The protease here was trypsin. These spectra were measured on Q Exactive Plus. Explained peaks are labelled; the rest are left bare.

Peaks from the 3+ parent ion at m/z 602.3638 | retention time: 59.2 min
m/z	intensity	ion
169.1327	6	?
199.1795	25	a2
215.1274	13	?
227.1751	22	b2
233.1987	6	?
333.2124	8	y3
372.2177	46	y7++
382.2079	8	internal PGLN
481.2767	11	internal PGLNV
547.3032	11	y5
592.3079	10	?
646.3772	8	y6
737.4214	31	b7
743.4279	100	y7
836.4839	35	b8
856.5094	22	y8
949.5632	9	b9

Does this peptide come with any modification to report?
No, none to report.

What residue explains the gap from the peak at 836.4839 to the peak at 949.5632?
The interval measures 113.0793 and matches leucine or isoleucine (L/I), residue mass 113.0841.

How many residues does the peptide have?
17 residues long.

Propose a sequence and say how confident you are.
ILEPGLNVLLPVVDSVK 99%

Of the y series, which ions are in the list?
y3, y5, y6, y7 and y8.

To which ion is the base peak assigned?
The ion observed at m/z 743.4279 is y7. It represents the last 7 residues (PVVDSVK), charge 1+.